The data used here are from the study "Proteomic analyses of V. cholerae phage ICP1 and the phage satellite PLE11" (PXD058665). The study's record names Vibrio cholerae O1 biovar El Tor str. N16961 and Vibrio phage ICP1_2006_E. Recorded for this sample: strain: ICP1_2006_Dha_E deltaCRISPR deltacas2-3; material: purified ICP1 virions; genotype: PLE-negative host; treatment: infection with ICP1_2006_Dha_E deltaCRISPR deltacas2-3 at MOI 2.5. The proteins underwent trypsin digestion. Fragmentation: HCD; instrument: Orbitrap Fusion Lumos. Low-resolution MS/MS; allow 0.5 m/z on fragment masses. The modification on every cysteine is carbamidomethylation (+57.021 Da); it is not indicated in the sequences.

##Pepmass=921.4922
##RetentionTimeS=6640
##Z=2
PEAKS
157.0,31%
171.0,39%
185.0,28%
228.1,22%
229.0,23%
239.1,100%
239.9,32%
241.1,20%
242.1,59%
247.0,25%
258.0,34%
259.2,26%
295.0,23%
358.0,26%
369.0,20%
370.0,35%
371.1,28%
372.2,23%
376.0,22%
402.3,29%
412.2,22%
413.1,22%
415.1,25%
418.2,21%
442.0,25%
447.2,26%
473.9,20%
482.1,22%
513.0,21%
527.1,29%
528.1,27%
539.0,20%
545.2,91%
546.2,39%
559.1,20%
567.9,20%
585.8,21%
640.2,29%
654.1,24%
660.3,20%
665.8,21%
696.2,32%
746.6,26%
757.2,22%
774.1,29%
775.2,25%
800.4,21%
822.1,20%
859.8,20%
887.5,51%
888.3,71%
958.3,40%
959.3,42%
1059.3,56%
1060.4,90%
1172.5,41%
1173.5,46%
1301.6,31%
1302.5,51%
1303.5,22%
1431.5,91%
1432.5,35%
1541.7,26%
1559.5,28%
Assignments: y(4) at 545.2, y(9) at 1059.3, y(7) at 887.5, y(10) at 1172.5, y(8) at 958.3, b(2) at 171.0, y(4) isotope at 546.2, y(1)-H2O at 157.0, y(11) at 1301.6, y(3) at 402.3, y(6) at 774.1, y(13)-NH3 at 1541.7, b(4) at 412.2, y(6)-NH3 at 757.2, y(5) at 660.3
Peptide matches:
1. VAIQEEITALNDE(me)LNR - strong, 85%
2. other - very weak, 15%
Formula: C78H132N22O29
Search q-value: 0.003
Residues whose order the peaks leave open: V1-A2, I3-Q4, L14-R16